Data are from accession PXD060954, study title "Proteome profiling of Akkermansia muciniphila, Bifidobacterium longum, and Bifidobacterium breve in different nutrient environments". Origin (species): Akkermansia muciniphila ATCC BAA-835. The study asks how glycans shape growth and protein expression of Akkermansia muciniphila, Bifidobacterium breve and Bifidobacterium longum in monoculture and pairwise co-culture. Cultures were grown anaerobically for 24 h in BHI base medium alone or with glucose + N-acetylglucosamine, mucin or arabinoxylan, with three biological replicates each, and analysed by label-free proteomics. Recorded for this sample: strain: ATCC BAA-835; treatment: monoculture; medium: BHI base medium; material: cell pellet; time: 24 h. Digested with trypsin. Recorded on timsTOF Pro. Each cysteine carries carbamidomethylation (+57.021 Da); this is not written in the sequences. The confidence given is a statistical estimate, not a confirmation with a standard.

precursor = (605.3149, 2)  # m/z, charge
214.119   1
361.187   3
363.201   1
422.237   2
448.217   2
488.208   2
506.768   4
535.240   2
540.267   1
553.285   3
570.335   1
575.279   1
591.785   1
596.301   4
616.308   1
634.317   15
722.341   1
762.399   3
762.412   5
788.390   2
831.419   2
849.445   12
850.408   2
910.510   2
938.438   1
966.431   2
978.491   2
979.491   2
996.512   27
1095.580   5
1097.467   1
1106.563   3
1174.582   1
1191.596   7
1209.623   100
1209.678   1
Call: NVFSKPDFQK
Conf.: 99%
Other candidates: -
Modifications: none; Formula: C56H84N14O16; Calculated monoisotopic mass: 1208.6190 Da; Error: -3.1 ppm; Cleavages seen: 6 of 9; Protein: Thioredoxin domain (Amuc_0147, B2ULU7); Measured neutral mass: 1208.615 Da; Stretches of unproven order: P6-D7, F8-K10
Annotated peaks: 214.119 [b2], 361.187 [b3], 363.201 [int. FSK], 422.237 [y3], 448.217 [b4], 616.308 [y5-H2O], 634.317 [y5], 762.412 [y6], 788.390 [b7], 849.445 [y7], 979.491 [y8-NH3], 996.512 [y8], 1095.580 [y9], 1209.623 [p]